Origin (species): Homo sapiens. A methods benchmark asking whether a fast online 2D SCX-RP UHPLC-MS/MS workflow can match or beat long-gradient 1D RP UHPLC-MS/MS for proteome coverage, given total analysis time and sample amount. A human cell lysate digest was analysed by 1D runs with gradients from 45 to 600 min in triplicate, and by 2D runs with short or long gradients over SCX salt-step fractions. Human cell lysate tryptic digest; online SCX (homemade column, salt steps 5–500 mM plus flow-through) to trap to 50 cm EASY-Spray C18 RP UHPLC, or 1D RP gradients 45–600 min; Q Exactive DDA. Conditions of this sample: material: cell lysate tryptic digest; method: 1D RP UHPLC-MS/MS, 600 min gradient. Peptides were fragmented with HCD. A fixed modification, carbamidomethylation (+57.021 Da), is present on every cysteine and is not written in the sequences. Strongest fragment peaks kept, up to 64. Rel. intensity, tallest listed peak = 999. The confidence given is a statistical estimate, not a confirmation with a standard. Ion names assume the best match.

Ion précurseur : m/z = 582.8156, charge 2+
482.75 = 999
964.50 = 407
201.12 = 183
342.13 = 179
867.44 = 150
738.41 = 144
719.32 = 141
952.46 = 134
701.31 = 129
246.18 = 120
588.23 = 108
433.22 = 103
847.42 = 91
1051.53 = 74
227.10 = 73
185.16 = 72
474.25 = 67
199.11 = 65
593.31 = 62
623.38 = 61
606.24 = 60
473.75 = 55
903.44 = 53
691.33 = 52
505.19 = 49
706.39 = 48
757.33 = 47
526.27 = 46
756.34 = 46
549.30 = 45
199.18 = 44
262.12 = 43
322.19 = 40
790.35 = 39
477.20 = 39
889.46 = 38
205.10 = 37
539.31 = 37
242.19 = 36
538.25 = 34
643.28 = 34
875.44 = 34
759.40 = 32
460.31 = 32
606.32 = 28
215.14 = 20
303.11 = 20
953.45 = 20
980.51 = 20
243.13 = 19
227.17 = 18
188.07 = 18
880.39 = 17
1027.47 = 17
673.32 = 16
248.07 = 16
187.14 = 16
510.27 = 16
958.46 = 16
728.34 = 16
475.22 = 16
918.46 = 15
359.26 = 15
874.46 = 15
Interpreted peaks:
y2	246.18
y3	359.26
y4	460.31
y5	623.38
y6	738.41
y7	867.44
y8	964.50
y8 2+	482.75
y9	1051.53
y9 2+	526.27
b2	201.12
y8-H2O 2+	473.75
y8-NH3 2+	474.25
internal TL-CO	187.14
internal PE-CO	199.11
internal TL	215.14
internal PE	227.10
internal LK	242.19
internal PED	342.13
internal PEDY	505.19
internal PEDYT	606.24
internal PEDYTL	719.32
Putative peptide: LSPEDYTLKV
How sure: 99%
Could also be: none found
Modifications: none
Elemental formula: C53H85N11O18
Monoisotopic mass: 1163.6074 Da
Precursor error: +7.9 ppm
From protein: Cathepsin D (CTSD, P07339)
Position in protein: 349-358
Taxon: Homo sapiens